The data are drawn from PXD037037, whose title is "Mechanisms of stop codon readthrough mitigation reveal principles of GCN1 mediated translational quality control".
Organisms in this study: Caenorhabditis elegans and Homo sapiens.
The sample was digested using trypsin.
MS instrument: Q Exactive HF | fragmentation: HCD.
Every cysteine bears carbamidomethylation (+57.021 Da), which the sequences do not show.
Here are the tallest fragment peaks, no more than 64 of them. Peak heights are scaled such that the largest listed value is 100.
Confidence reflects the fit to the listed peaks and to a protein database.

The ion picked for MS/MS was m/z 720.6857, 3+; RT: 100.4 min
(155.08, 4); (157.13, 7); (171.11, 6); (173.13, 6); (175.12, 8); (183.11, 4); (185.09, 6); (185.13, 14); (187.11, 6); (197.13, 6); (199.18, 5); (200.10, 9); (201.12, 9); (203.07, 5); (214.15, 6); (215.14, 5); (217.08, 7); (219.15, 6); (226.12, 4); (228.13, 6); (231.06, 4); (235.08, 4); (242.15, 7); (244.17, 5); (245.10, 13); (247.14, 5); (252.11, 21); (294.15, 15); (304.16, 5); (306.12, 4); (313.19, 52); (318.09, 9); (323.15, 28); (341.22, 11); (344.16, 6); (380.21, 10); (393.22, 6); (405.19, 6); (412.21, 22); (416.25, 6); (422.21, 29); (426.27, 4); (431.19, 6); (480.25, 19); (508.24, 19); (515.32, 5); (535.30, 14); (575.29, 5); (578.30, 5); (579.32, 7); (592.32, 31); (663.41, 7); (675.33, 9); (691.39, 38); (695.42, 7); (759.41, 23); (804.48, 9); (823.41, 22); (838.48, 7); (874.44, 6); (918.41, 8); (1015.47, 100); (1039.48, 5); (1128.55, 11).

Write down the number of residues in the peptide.
20 amino acid residues.

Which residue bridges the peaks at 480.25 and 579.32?
The difference is 99.07, which corresponds to valine (V), residue mass 99.07.

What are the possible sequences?
NHAVIGVLSDDTDPM[+15.9949]VSVM[+15.9949]K, probability 0.99

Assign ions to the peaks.
235.08 b_2-NH3
252.11 b_2
294.15 y_2
306.12 b_3-NH3
318.09 int. SDD
323.15 b_3
341.22 int. AVIG
344.16 int. PM[+15.9949]V
380.21 y_7-CH4SO(2+)
393.22 y_3
405.19 b_4-NH3
412.21 y_7(2+)
416.25 y_4-CH4SO
422.21 b_4
480.25 y_4
515.32 y_5-CH4SO
535.30 b_5
575.29 b_6-NH3
579.32 y_5
592.32 b_6
691.39 b_7
759.41 y_7-CH4SO
804.48 b_8
823.41 y_7
874.44 y_8-CH4SO
1039.48 y_9